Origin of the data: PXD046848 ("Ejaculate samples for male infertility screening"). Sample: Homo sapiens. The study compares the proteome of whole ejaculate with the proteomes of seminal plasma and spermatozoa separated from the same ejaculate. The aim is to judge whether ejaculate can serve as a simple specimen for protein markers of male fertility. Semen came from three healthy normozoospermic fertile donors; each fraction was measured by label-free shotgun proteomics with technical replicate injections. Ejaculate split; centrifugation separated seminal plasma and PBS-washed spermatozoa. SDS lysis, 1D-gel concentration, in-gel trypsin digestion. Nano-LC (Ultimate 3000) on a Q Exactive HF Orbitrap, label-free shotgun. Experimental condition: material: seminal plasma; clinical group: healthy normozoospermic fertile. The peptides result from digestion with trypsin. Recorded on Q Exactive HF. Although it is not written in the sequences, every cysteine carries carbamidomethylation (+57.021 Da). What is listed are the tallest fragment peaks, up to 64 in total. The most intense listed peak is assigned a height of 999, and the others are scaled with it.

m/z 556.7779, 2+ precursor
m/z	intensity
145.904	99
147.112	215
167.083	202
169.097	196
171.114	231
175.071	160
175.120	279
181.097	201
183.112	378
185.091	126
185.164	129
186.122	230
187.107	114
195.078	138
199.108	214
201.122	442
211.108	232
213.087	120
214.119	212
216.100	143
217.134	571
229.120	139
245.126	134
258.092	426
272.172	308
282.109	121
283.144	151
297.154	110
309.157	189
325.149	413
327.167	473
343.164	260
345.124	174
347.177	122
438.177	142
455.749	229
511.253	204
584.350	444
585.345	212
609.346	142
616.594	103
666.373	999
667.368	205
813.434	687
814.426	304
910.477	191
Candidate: DSPFGSIHPR [confident]
Calculated monoisotopic mass: 1111.5411 Da | Precursor mass error: +0.2 ppm | Bond coverage: 6 of 9 | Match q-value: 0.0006 | Protein match: Sialate O-acetylesterase (SIAE, Q9HAT2) | Protein positions: 370-379 | Protein's organism: Homo sapiens | Precursor neutral mass: 1111.541 Da | Order not shown by the fragments: D1-S2, S6-H8
Peak assignments:
| m/z | ion |
|---|---|
| 175.071 | a2 |
| 175.120 | y1 |
| 272.172 | y2 |
| 282.109 | b3-H2O |
| 455.749 | y8++ |
| 609.346 | y5 |
| 666.373 | y6 |
| 813.434 | y7 |
| 910.477 | y8 |